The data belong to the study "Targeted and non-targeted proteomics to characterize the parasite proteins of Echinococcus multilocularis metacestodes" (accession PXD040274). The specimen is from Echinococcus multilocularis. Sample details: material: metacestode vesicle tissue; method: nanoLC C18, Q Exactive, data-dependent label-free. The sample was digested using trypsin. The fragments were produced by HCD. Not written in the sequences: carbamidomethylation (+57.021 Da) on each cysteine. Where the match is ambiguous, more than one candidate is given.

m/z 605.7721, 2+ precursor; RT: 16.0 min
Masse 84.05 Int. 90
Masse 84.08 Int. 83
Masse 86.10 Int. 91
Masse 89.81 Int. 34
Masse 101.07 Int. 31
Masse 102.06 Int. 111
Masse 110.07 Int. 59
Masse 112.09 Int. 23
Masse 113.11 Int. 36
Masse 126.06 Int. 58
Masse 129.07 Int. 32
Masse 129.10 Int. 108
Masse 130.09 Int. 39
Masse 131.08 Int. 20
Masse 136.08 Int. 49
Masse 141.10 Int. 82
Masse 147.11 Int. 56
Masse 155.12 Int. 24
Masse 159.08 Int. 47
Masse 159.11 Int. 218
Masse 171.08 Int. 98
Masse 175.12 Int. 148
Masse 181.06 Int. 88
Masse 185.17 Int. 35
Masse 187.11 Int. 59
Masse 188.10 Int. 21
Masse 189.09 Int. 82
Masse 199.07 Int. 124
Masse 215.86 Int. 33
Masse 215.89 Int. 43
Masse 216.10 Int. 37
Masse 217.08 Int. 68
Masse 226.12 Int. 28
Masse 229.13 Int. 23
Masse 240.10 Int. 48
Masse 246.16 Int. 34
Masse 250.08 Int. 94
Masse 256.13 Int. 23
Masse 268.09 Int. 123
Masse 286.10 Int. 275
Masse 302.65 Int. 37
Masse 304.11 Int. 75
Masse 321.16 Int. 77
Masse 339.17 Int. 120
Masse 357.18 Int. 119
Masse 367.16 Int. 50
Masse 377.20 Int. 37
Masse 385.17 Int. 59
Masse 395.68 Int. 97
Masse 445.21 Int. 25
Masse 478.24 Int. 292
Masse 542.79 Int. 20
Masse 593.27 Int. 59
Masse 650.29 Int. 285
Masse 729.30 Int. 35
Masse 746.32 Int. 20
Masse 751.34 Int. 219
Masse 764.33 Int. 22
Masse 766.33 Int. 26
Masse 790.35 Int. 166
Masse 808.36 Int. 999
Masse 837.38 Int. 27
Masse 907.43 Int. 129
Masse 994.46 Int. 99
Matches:
1. ESSVGTGDTMAR (firm, 99%)
Calculated monoisotopic mass: 1209.5296 Da
Precursor mass error: +0.1 ppm
Share of listed intensity explained: 66%
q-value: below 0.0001
Fragment matches:
84.05: imm E-H2O
102.06: a1
112.09: imm R-NH3
131.08: GT-CO internal
159.08: GT internal
159.11: SV-CO internal
175.12: y1
187.11: SV internal
189.09: a2
199.07: b2-H2O
216.10: GTG internal
217.08: b2
229.13: y2-NH3
246.16: y2
286.10: b3-H2O
304.11: b3
377.20: y3
385.17: b4-H2O
395.68: y8-H2O++
445.21: y9-H2O++
478.24: y4
593.27: y5
650.29: y6
751.34: y7
790.35: y8-H2O
808.36: y8
907.43: y9
994.46: y10